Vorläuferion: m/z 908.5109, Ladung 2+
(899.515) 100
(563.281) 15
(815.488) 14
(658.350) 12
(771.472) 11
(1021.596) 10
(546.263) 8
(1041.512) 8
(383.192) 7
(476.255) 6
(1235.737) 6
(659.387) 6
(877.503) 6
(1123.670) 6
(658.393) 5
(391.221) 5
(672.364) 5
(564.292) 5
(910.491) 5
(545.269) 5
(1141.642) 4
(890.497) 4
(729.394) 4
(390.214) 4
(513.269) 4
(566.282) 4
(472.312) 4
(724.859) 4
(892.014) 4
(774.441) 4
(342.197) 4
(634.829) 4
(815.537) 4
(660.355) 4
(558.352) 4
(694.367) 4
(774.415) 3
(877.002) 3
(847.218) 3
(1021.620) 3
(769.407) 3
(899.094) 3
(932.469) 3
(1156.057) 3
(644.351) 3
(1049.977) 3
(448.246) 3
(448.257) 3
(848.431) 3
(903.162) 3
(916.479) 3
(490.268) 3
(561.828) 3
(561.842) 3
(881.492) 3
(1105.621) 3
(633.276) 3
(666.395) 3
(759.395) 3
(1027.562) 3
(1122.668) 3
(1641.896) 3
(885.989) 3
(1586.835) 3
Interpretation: (cam)-EPPLSLTIHLTSPVVR 0.35; else something unlisted 0.65
Precursor neutral mass: 1815.007 Da
Peak identities:
m/z 476.255: b4-H2O
m/z 561.828: y10 2+
m/z 563.281: b5-H2O
m/z 658.393: y6
m/z 694.367: b6
m/z 771.472: y7
m/z 815.488: y15 2+
m/z 890.497: b8-H2O
m/z 899.515: precursor-H2O 2+
m/z 1021.620: y9
m/z 1027.562: b9-H2O
m/z 1105.621: y10-NH3
m/z 1122.668: y10
m/z 1235.737: y11
m/z 1641.896: b15

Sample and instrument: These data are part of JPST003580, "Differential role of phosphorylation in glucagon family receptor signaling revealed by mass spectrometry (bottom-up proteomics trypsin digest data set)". Biological source: Homo sapiens. Experimental condition: strain: FreeStyle 293-F; material: cells; treatment: vehicle (DMSO); time: 10 min. Digestion of the proteins employed trypsin.